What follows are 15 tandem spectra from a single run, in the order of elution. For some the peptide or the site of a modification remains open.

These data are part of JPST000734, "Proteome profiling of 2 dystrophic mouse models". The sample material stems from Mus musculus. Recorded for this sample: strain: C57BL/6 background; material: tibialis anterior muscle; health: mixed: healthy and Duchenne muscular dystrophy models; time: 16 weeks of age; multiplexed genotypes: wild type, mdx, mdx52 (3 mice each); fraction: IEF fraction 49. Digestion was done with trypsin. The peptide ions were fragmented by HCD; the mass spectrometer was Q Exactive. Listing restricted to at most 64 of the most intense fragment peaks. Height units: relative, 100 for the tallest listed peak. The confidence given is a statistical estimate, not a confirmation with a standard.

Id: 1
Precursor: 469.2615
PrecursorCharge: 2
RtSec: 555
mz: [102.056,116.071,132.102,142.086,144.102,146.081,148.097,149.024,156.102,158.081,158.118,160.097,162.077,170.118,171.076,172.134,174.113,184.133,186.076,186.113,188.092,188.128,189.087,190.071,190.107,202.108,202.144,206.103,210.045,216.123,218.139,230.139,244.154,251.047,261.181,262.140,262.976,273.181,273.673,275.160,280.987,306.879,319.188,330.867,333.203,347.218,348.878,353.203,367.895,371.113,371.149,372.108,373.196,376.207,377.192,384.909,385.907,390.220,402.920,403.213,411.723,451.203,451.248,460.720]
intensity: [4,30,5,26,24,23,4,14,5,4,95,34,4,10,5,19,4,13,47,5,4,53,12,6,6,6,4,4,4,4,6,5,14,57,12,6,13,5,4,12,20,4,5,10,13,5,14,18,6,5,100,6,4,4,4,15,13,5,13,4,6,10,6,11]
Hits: unassigned
Neutral mass: 936.508 Da

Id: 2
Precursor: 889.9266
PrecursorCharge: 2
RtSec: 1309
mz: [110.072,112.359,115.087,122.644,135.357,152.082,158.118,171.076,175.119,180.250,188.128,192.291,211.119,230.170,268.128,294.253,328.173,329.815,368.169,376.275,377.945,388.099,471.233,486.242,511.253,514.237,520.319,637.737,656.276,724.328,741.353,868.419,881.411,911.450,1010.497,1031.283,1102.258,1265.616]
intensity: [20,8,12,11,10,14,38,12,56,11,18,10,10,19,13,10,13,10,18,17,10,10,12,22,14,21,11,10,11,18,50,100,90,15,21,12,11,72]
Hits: no reliable match
Neutral mass: 1777.839 Da

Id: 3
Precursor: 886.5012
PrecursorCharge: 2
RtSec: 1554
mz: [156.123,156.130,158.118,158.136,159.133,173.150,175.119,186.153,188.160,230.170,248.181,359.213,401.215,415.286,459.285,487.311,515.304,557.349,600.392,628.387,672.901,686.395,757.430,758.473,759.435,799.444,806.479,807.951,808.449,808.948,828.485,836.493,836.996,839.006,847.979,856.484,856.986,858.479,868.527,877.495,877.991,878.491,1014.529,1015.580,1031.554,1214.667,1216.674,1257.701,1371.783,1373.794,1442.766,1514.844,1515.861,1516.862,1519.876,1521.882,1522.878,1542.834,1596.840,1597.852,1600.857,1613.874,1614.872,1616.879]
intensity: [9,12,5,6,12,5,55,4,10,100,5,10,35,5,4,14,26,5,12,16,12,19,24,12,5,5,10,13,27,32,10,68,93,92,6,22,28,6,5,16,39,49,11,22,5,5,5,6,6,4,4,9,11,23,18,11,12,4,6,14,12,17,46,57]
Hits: no peptide assigned
Neutral mass: 1770.988 Da

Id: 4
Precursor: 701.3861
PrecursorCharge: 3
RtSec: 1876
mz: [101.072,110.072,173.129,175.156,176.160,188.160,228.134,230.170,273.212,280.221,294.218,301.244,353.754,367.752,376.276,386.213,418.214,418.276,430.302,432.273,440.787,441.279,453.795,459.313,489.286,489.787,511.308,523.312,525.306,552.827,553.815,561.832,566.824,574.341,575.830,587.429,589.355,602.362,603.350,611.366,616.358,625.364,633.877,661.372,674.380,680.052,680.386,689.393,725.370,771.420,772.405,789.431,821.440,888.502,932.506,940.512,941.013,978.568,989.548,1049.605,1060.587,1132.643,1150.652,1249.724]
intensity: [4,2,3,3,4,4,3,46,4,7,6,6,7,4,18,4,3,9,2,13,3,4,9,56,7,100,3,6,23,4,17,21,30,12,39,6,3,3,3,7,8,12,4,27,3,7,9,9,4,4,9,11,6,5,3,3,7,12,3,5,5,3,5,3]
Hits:
#1 (tmt)-K(tmt)FEDATVQSDM(ox)K(tmt), 0.99
Monoisotopic mass: 2101.1334 Da; Mass error: +1.5 ppm; Neutral mass: 2101.136 Da; Order not fixed by the main ion series: S9-D10
Ions assigned: 489.787 [b4++] | 459.313 [y2-CH4SO] | 230.170 [tag ion] | 575.830 [b6++] | 566.824 [b6-H2O++] | 661.372 [y4-CH4SO] | 525.306 [b5++] | 376.276 [y1] | 432.273 [b3++] | 574.341 [y3-CH4SO] | 978.568 [b4] | 625.364 [b7++] | 789.431 [y5-CH4SO] | 680.386 [b8-H2O++] | 689.393 [b8++] | 616.358 [b7-H2O++] | 680.052 [p-CH4SO+++] | 294.218 [b1++] | 587.429 [b1] | 523.312 [y2] | 888.502 [y6-CH4SO] | 1060.587 [y8-CH4SO] | 1150.652 [b6] | 1049.605 [b5] | 101.072 [immonium Q] | 725.370 [y4] | 367.752 [b2++] | 989.548 [y7-CH4SO] | 1132.643 [b6-H2O] | 1249.724 [b7] | 418.214 [y5-H2O++] | 228.134 [int(VQ)]

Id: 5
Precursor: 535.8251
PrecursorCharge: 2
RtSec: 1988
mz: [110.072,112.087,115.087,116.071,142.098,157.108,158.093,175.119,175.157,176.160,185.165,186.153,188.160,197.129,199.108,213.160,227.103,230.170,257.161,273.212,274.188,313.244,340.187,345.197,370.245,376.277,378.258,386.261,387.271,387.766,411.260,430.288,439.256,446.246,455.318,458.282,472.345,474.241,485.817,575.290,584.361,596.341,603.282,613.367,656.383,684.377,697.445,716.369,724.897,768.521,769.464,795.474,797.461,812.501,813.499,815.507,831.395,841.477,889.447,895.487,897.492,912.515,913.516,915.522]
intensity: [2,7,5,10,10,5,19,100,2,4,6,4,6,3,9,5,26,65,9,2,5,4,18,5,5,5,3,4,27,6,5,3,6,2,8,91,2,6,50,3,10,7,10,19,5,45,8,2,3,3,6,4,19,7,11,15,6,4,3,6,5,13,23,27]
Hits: none found
Neutral mass: 1069.636 Da

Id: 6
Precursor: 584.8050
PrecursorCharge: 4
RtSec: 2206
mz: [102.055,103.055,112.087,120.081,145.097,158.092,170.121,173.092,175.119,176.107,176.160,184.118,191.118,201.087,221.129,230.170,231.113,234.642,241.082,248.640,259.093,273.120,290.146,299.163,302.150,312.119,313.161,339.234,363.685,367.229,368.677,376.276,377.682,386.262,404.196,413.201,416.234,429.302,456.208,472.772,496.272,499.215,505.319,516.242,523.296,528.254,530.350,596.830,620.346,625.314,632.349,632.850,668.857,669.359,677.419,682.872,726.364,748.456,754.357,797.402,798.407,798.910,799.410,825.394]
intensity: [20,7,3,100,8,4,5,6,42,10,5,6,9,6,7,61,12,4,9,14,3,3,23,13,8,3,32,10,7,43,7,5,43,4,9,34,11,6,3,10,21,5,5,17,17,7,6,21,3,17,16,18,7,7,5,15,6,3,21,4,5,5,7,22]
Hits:
#1 (tmt)-HEEEAFTAFTAK(tmt)PEDR, 0.99
Monoisotopic mass: 2335.1850 Da; Mass error: +2.5 ppm; Protein match: Small ribosomal subunit protein mS34 (Mrps34, Q9JIK9); Taxon: Mus musculus; Neutral mass: 2335.191 Da; Order not fixed by the main ion series: A11-K12, P13-E14
Ions assigned: 120.081 [immonium F] | 230.170 [tag ion] | 377.682 [b4++] | 367.229 [b1] | 175.119 [y1] | 413.201 [b5++] | 313.161 [b3++] | 290.146 [y2] | 825.394 [b5] | 754.357 [b4] | 596.830 [y8++] | 496.272 [b2] | 102.055 [immonium E] | 632.850 [y9++ M+1] | 516.242 [y4] | 625.314 [b3] | 523.296 [y7++] | 632.349 [y9++] | 682.872 [y10++] | 248.640 [b2++] | 339.234 [a1] | 472.772 [y6++] | 241.082 [int(EE-H2O)] | 404.196 [b5-H2O++] | 145.097 [int(TA-CO)] | 368.677 [b4-H2O++] | 528.254 [b7-H2O++] | 173.092 [int(TA)] | 530.350 [int(TAK(tmt))] | 184.118 [b1++] | 429.302 [int(AK(tmt))] | 201.087 [int(EA)] | 726.364 [a4] | 499.215 [y4-NH3] | 677.419 [int(FTAK(tmt))] | 797.402 [a5] | 158.092 [y1-NH3] | 259.093 [int(EE)] | 112.087 [immonium R-NH3] | 273.120 [y2-NH3]

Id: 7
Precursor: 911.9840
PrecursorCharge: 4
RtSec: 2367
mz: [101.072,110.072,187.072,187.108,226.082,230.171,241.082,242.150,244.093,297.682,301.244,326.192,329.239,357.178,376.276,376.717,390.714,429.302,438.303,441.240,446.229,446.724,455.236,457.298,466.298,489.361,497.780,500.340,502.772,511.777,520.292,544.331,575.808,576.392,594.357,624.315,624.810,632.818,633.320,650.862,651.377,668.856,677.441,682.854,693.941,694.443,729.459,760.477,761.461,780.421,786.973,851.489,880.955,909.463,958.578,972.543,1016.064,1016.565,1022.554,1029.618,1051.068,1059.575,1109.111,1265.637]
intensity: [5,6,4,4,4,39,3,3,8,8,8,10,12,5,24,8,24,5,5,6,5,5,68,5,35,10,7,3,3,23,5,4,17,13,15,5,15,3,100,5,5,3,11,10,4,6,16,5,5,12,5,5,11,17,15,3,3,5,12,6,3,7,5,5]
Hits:
#1 (tmt)-VHQGEELQDVVSSNQEDAK(tmt)APTM(ox)TSLK(tmt), 0.99
Monoisotopic mass: 3643.8972 Da; Mass error: +2.7 ppm; Protein match: Solute carrier family 26 member 6 (Slc26a6, Q8CIW6); Taxon: Mus musculus; Neutral mass: 3643.907 Da; Order not fixed by the main ion series: V11-D17, A18-M23
Ions assigned: 633.320 [b9++] | 455.236 [b6++] | 230.171 [tag ion] | 466.298 [b2] | 376.276 [y1] | 390.714 [b5++] | 511.777 [b7++] | 575.808 [b8++] | 909.463 [b6] | 729.459 [y10-CH4SO++] | 624.810 [b9-NH3++] | 958.578 [y7-CH4SO] | 594.357 [b3] | 576.392 [y3] | 329.239 [b1] | 1022.554 [b7] | 780.421 [b5] | 677.441 [y4] | 682.854 [b10++] | 326.192 [b4++] | 489.361 [y2] | 301.244 [a1] | 297.682 [b3++] | 244.093 [int(QD)] | 1029.618 [y8-CH4SO] | 110.072 [immonium H] | 624.315 [b9-H2O++] | 761.461 [y10++] | 429.302 [int(AK(tmt))] | 1265.637 [b9] | 651.377 [b4] | 760.477 [y5-CH4SO] | 446.229 [b6-H2O++] | 438.303 [a2] | 446.724 [b6-NH3++] | 101.072 [immonium Q] | 357.178 [int(LQD)] | 187.072 [int(GE)] | 187.108 [int(VS)] | 544.331 [int(DAK(tmt))] | 242.150 [int(LQ)] | 500.340 [int(AK(tmt)A)] | 502.772 [b7-H2O++]

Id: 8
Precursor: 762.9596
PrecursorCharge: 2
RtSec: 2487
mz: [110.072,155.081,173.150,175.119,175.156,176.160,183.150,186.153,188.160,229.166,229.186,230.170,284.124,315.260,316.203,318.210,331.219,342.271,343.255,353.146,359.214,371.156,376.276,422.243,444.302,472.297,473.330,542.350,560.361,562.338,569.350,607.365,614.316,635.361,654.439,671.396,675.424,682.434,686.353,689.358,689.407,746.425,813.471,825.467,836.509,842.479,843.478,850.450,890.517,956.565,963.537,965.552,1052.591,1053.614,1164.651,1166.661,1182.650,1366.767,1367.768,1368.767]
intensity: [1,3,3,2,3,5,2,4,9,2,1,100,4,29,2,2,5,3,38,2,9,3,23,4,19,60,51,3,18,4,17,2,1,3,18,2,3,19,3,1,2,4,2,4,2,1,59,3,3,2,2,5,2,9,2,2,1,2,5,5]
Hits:
#1 (tmt)-IEPIPGESPK(tmt), 0.99
Monoisotopic mass: 1523.8965 Da; Mass error: +5.3 ppm; Protein match: Eukaryotic translation initiation factor 5B (Eif5b, Q05D44); Taxon: Mus musculus; Neutral mass: 1523.905 Da; Order not fixed by the main ion series: none
Ions assigned: 230.170 [tag ion] | 472.297 [b2] | 843.478 [y6] | 473.330 [y2] | 343.255 [b1] | 315.260 [a1] | 376.276 [y1] | 682.434 [b4] | 444.302 [a2] | 654.439 [a4] | 560.361 [y3] | 569.350 [b3] | 1053.614 [y8] | 965.552 [b7] | 746.425 [y5] | 825.467 [y6-H2O] | 422.243 [y6++] | 284.124 [int(PGE)] | 371.156 [int(PGES)] | 542.350 [y3-H2O] | 155.081 [int(PG)] | 956.565 [y7] | 1164.651 [y9-H2O] | 671.396 [y4-H2O] | 836.509 [b6] | 689.407 [y4] | 1052.591 [b8] | 1182.650 [y9]

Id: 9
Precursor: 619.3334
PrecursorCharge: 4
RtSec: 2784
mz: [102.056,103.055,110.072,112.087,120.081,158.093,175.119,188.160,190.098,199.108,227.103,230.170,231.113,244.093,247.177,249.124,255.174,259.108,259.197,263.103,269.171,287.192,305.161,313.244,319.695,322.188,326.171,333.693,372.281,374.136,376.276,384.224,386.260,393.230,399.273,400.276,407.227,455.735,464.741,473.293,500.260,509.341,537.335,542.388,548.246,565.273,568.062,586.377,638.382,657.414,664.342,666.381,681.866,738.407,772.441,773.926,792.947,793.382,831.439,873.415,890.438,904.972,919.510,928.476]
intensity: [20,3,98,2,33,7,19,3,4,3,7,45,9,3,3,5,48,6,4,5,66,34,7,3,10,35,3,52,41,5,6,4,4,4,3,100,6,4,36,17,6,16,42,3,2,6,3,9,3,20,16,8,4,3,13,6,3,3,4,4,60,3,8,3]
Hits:
#1 (tmt)-GLHEFDALK(tmt)DPEVNEFR, 0.99
Monoisotopic mass: 2473.3007 Da; Mass error: +1.5 ppm; Protein match: Phosphatidylinositol 4,5-bisphosphate 3-kinase catalytic subunit beta isoform (Pik3cb, Q8BTI9); Taxon: Mus musculus; Neutral mass: 2473.304 Da; Order not fixed by the main ion series: K9-D10, N14-E15
Ions assigned: 400.276 [b2] | 110.072 [immonium H] | 269.171 [b3++] | 890.438 [y7] | 333.693 [b4++] | 230.170 [tag ion] | 537.335 [b3] | 372.281 [a2] | 464.741 [b6++] | 322.188 [y2] | 287.192 [b1] | 120.081 [immonium F] | 657.414 [int(DALK(tmt))] | 102.056 [immonium E] | 175.119 [y1] | 473.293 [int(K(tmt)D)] | 509.341 [a3] | 664.342 [y5] | 586.377 [int(LK(tmt)D)] | 666.381 [b4] | 227.103 [int(PE)] | 158.093 [y1-NH3] | 305.161 [y2-NH3] | 565.273 [y4] | 407.227 [b5++] | 773.926 [y11++] | 500.260 [b7++] | 263.103 [int(FD)] | 259.197 [a1] | 455.735 [b6-H2O++] | 681.866 [y9++] | 873.415 [y7-NH3] | 831.439 [y12++] | 792.947 [b10++] | 904.972 [y13++] | 738.407 [y10++] | 199.108 [int(PE-CO)] | 928.476 [b6] | 244.093 [int(NE)] | 638.382 [a4] | 542.388 [int(ALK(tmt))] | 793.382 [y6] | 326.171 [int(PEV)] | 548.246 [y4-NH3] | 112.087 [immonium R-NH3]

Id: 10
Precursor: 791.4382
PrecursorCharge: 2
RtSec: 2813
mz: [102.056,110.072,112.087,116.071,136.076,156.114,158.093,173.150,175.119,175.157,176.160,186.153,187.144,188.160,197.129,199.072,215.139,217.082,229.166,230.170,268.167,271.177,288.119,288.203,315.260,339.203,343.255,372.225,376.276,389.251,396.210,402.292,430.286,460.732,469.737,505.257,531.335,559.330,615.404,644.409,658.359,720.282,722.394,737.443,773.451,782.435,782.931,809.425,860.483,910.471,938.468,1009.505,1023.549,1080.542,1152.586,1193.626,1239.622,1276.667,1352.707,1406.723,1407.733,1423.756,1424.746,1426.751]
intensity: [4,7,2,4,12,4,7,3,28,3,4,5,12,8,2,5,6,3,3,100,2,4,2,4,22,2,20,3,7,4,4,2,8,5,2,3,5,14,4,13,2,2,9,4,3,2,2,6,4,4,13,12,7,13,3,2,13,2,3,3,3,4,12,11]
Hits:
#1 (tmt)-ISEYSEAAITIR, 0.99
Monoisotopic mass: 1580.8613 Da; Mass error: +0.4 ppm; Protein match: Probable ATP-dependent RNA helicase DDX46 (Ddx46, Q569Z5); Taxon: Mus musculus; Neutral mass: 1580.862 Da; Order not fixed by the main ion series: none
Ions assigned: 230.170 [tag ion] | 175.119 [y1] | 315.260 [a1] | 343.255 [b1] | 559.330 [b3] | 1080.542 [b8] | 1239.622 [y11] | 938.468 [b6] | 644.409 [y6] | 136.076 [immonium Y] | 187.144 [int(IT-CO)] | 1009.505 [b7] | 722.394 [b4] | 430.286 [b2] | 1023.549 [y9] | 158.093 [y1-NH3] | 215.139 [int(IT)] | 809.425 [b5] | 531.335 [a3] | 199.072 [int(SE-H2O)] | 288.203 [y2] | 860.483 [y8] | 271.177 [y2-NH3] | 102.056 [immonium E] | 389.251 [y3] | 910.471 [a6] | 372.225 [y3-NH3] | 217.082 [int(SE)] | 773.451 [y7] | 1152.586 [y10] | 197.129 [int(IT-H2O)] | 288.119 [int(SEA)] | 1276.667 [b10-H2O] | 782.931 [p-NH3++] | 112.087 [immonium R-NH3] | 782.435 [p-H2O++] | 402.292 [a2] | 1193.626 [b9]

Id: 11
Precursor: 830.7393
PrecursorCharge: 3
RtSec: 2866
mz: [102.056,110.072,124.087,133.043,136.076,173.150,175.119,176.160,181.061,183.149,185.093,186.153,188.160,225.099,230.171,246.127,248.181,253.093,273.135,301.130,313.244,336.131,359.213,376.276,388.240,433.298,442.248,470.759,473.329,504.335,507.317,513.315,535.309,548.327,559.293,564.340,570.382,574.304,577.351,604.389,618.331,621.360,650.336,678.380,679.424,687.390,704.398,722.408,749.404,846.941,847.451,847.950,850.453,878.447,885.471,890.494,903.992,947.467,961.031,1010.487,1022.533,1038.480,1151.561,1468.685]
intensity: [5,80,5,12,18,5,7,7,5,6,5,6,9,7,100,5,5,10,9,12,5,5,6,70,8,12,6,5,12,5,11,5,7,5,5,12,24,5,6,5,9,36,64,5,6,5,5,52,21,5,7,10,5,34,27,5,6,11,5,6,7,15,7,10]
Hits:
#1 (tmt)-GTFDVEC(cam)LTTDHYTGGMK(tmt), 0.99
Monoisotopic mass: 2489.1972 Da; Mass error: -0.5 ppm; Protein match: Ceruloplasmin (Cp, Q61147); Taxon: Mus musculus; Neutral mass: 2489.196 Da; Order not fixed by the main ion series: G1-T2, T9-D11
Ions assigned: 230.171 [tag ion] | 110.072 [immonium H] | 376.276 [y1] | 650.336 [b4] | 722.408 [y5] | 621.360 [y4] | 878.447 [b6] | 885.471 [y6] | 749.404 [b5] | 136.076 [immonium Y] | 1038.480 [b7] | 301.130 [int(HY)] | 564.340 [y3] | 133.043 [immonium C(cam)] | 507.317 [y2] | 1468.685 [b11] | 253.093 [int(DH)] | 273.135 [int(HY-CO)] | 388.240 [b2] | 535.309 [b3] | 225.099 [int(DH-CO)] | 1151.561 [b8] | 1022.533 [y7] | 1010.487 [a7] | 850.453 [a6] | 102.056 [immonium E] | 704.398 [y5-H2O]

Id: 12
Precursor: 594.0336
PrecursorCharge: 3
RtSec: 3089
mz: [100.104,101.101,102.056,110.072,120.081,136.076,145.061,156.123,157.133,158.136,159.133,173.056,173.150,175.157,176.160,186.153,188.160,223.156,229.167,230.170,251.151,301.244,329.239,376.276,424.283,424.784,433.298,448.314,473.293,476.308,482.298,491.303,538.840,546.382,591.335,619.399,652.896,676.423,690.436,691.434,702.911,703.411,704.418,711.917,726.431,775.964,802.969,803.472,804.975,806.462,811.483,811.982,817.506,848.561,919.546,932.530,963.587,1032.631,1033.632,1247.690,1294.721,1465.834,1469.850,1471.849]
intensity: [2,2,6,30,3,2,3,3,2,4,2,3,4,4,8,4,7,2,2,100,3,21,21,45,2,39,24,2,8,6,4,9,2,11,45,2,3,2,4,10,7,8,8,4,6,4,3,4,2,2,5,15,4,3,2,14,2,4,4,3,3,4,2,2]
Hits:
#1 (tmt)-M(ox)LTLIK(tmt)DDK(tmt), 0.35
#2 (tmt)-M(ox)LTLIDK(tmt)DK(tmt), 0.25
Two adjacent residues could be the other way round.
Neutral mass: 1779.079 Da
Ions assigned (top candidate): 230.170 [tag ion] | 376.276 [y1] | 591.335 [b3] | 491.303 [y2] | 704.418 [b4] | 473.293 [y2-H2O] | 703.411 [b8++ M+1] | 702.911 [b8++] | 817.506 [b5] | 482.298 [y4++] | 538.840 [y5++] | 676.423 [a4] | 963.587 [y4]

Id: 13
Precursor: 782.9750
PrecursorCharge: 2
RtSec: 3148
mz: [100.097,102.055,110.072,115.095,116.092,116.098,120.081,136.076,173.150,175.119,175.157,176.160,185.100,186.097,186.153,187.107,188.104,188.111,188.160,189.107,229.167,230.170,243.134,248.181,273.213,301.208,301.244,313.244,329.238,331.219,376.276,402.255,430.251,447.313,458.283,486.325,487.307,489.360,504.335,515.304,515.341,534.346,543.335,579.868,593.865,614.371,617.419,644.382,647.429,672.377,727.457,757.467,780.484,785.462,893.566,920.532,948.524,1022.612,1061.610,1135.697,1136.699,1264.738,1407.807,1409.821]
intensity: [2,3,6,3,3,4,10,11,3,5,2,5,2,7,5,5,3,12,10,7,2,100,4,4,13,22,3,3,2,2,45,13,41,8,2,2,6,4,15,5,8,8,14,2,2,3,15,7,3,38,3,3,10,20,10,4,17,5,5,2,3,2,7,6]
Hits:
#1 (tmt)-AEIELYLQK(tmt), 0.99
Monoisotopic mass: 1563.9278 Da; Mass error: +4.9 ppm; Protein match: Peptidyl-prolyl cis-trans isomerase FKBP7 (Fkbp7, O54998); Taxon: Mus musculus; Neutral mass: 1563.935 Da; Order not fixed by the main ion series: none
Ions assigned: 230.170 [tag ion] | 376.276 [y1] | 430.251 [b2] | 672.377 [b4] | 301.208 [b1] | 785.462 [b5] | 948.524 [b6] | 504.335 [y2] | 617.419 [y3] | 543.335 [b3] | 402.255 [a2] | 273.213 [a1] | 136.076 [immonium Y] | 780.484 [y4] | 893.566 [y5] | 515.341 [a3] | 644.382 [a4] | 487.307 [y2-NH3] | 1061.610 [b7] | 1022.612 [y6] | 920.532 [a6] | 243.134 [int(EI)] | 757.467 [a5] | 1136.699 [y7 M+1] | 102.055 [immonium E] | 1135.697 [y7] | 1264.738 [y8] | 486.325 [y2-H2O]

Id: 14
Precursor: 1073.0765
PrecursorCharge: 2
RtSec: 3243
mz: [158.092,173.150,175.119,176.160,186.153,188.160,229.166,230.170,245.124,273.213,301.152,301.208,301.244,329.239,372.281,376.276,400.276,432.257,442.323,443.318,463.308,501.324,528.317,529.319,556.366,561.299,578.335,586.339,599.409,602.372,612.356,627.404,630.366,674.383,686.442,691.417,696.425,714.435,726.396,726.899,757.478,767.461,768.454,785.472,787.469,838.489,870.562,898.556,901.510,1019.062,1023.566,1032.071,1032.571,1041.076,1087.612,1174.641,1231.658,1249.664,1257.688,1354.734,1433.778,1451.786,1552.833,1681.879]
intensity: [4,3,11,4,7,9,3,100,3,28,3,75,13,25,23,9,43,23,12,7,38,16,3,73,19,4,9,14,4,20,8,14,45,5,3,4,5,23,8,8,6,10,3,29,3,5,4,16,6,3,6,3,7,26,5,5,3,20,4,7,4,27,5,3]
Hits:
#1 (tmt)-AVETPPM(ox)SSVNLLEGLSR, 0.99
Monoisotopic mass: 2144.1350 Da; Mass error: +1.6 ppm; Protein match: GTPase-activating protein and VPS9 domain-containing protein 1 (Gapvd1, Q6PAR5); Taxon: Mus musculus; Neutral mass: 2144.138 Da; Order not fixed by the main ion series: P5-M7, S9-V10, G15-S17
Ions assigned: 230.170 [tag ion] | 301.208 [b1] | 529.319 [b3] | 630.366 [b4] | 400.276 [b2] | 273.213 [a1] | 1451.786 [y14-CH4SO] | 1041.076 [p-CH4SO++] | 372.281 [a2] | 432.257 [y4] | 602.372 [a4] | 501.324 [a3] | 175.119 [y1] | 612.356 [b4-H2O] | 1354.734 [y13-CH4SO] | 901.510 [y8] | 1552.833 [y15-CH4SO] | 1087.612 [y10] | 1174.641 [y11] | 674.383 [y6] | 561.299 [y5] | 1257.688 [y12-CH4SO] | 158.092 [y1-NH3] | 787.469 [y7] | 1681.879 [y16-CH4SO] | 245.124 [y2-NH3] | 301.152 [int(SVN)]

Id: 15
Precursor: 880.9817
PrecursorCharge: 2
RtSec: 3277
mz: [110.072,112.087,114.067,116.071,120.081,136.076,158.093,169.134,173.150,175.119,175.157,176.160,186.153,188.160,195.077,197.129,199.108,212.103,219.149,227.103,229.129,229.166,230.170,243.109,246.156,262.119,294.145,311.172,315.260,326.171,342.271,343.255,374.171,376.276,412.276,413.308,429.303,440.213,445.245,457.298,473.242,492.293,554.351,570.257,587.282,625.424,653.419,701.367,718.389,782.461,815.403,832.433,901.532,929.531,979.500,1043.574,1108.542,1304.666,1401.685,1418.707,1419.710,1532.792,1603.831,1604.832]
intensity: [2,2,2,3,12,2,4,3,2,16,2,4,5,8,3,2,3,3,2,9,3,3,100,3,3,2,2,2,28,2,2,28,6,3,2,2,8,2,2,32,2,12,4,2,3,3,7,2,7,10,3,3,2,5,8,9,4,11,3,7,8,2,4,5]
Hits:
#1 (tmt)-INPVEFNPEFVAR, 0.99
Monoisotopic mass: 1759.9460 Da; Mass error: +1.6 ppm; Protein match: Multifunctional methyltransferase subunit TRM112-like protein (Trmt112, Q9DCG9); Taxon: Mus musculus; Neutral mass: 1759.949 Da; Order not fixed by the main ion series: P8-E9, F10-V11
Ions assigned: 230.170 [tag ion] | 457.298 [b2] | 315.260 [a1] | 343.255 [b1] | 175.119 [y1] | 492.293 [y4] | 120.081 [immonium F] | 1304.666 [y11] | 782.461 [b5] | 1043.574 [b7] | 227.103 [int(PE)] | 979.500 [y8] | 1419.710 [y12 M+1] | 429.303 [a2] | 1418.707 [y12] | 718.389 [y6] | 653.419 [b4] | 374.171 [int(PEF)] | 929.531 [b6] | 554.351 [b3] | 158.093 [y1-NH3] | 1108.542 [y9] | 229.129 [y2-NH3] | 832.433 [y7] | 199.108 [int(PE-CO)] | 169.134 [int(PV-CO)] | 625.424 [a4] | 1401.685 [y12-NH3] | 212.103 [int(NP)] | 815.403 [y7-NH3] | 246.156 [y2] | 587.282 [int(PVEFN)] | 473.242 [int(PVEF)] | 326.171 [int(PVE)] | 197.129 [int(PV)] | 701.367 [y6-NH3] | 262.119 [int(FN)] | 112.087 [immonium R-NH3] | 901.532 [a6] | 311.172 [int(NPV)] | 440.213 [int(NPVE)]